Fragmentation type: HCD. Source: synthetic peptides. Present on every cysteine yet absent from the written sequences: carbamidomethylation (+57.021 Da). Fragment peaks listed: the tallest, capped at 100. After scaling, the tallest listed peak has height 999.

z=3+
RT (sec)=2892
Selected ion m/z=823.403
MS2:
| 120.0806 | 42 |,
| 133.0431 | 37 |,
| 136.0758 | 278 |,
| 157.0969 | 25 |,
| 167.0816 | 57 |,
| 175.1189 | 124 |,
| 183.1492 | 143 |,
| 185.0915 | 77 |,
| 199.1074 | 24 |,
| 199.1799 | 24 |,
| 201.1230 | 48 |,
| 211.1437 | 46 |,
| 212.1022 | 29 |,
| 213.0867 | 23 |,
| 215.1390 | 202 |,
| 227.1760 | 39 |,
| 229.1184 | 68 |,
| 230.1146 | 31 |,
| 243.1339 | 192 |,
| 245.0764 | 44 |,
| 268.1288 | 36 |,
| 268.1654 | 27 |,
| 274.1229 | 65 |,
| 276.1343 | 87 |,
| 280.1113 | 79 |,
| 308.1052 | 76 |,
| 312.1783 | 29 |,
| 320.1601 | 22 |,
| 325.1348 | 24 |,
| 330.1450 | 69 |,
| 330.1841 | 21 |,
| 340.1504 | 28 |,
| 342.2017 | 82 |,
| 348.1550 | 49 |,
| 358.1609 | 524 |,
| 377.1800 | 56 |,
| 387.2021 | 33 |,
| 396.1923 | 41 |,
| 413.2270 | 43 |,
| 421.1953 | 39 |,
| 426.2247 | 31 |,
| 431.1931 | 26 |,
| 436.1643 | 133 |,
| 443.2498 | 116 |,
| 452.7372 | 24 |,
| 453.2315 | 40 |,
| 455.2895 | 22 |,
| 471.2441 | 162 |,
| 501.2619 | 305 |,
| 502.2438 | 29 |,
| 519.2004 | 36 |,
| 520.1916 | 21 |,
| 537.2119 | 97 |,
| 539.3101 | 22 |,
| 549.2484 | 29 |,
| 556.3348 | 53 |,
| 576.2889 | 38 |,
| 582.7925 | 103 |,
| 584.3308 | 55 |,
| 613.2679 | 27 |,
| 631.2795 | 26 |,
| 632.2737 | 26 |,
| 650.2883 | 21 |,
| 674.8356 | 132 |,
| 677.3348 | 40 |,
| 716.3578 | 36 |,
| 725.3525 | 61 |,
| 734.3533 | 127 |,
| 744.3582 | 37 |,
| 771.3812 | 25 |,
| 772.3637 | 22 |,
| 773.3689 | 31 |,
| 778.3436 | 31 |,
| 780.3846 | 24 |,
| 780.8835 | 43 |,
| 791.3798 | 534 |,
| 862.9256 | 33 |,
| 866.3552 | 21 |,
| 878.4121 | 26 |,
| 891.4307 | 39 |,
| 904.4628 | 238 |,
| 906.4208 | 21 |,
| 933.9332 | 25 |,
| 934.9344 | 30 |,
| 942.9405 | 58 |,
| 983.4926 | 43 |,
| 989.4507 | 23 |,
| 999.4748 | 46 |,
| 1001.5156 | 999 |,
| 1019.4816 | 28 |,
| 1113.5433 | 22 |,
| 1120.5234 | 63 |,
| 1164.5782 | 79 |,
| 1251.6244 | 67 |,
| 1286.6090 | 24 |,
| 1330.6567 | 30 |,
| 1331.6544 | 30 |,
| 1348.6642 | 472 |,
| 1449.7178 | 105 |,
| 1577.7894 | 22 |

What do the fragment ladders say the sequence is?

Precursor m/z 823.403 at 3+ works out to 2467.187 Da neutral mass.

y ladder (C-terminus first), start = water + proton (19.018):
y1 175.1189: +156.1011 = R
y2 312.1783: +137.0594 = H
y3 413.2270: +101.0487 = T
y4 576.2889: +163.0619 = Y
y5 677.3348: +101.0459 = T
y6 734.3533: +57.0185 = G
y7 791.3798: +57.0265 = G
y8 904.4628: +113.0830 = L/I
y9 1001.5156: +97.0528 = P
y10 1164.5782: +163.0626 = Y
y11 1251.6244: +87.0462 = S
y12 1348.6642: +97.0398 = P
y13 1449.7178: +101.0536 = T
y14 1577.7894: +128.0716 = Q
Whole peptide (MH+) minus the last y ion: 890.41 = unidentified residues

The b series is read from the N-terminus and starts from a proton (1.007):
b2 243.1339: +242.1266 = a gap, perhaps E + L/I, or K + N
b3 358.1609: +115.0270 = D
b4 471.2441: +113.0832 = L/I
b5 584.3308: +113.0867 = L/I
b6 744.3582: +160.0274 = C(+57.02)
b7 891.4307: +147.0725 = F
b8 1019.4816: +128.0509 = Q
b9 1120.5234: +101.0418 = T

What the steps support is [gap 242.1266]DLLCFQTPSYPLGGTYTHR; they leave the rest open. Read L as L or I.

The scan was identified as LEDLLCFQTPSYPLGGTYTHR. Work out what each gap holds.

- LE: calculated 242.127, observed 242.1266
Total: 2467.184 Da calculated, 2467.187 Da from the precursor.

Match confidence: 99%
Ions assigned: immonium F at 120.08; immonium C(cam) at 133.04; immonium Y at 136.08; PS-CO internal at 157.10; PS-H2O internal at 167.08; y1 at 175.12; PL-CO internal at 183.15; PS internal at 185.09; TP internal at 199.11; LL-CO internal at 199.18; DL-CO internal at 201.12; PL internal at 211.14; QT-H2O internal at 212.10; a2 at 215.14; LL internal at 227.18; DL internal at 229.12; QT internal at 230.11; b2 at 243.13; ED internal at 245.08; PLG internal at 268.17; LC internal at 274.12; FQ internal at 276.13; CF-CO internal at 280.11; CF internal at 308.11; y2 at 312.18; PSY-H2O internal at 330.15; b3-H2O at 340.15; DLL internal at 342.20; PSY internal at 348.16; b3 at 358.16; FQT internal at 377.18; y7(2+) at 396.19; y3 at 413.23; CFQ internal at 436.16; a4 at 443.25; y8(2+) at 452.74; b4-H2O at 453.23; b4 at 471.24; y9(2+) at 501.26; CFQT internal at 537.21; LCFQ internal at 549.25; a5 at 556.33; y4 at 576.29; y10(2+) at 582.79; b5 at 584.33; y12(2+) at 674.84; y5 at 677.33; y6-H2O at 716.36; y13(2+) at 725.35; y6 at 734.35; b6 at 744.36; y7-H2O at 773.37; y14-H2O(2+) at 780.38; y14-NH3(2+) at 780.88; y7 at 791.38; y15(2+) at 862.93; b7 at 891.43; y8 at 904.46; y16-H2O(2+) at 933.93; y16(2+) at 942.94; y9-H2O at 983.49; y17(2+) at 999.47; y9 at 1001.52; b8 at 1019.48; y19(2+) at 1113.54; b9 at 1120.52; y10 at 1164.58; y11 at 1251.62; b11-H2O at 1286.61; y12-H2O at 1330.66; y12-NH3 at 1331.65; y12 at 1348.66; y13 at 1449.72; y14 at 1577.79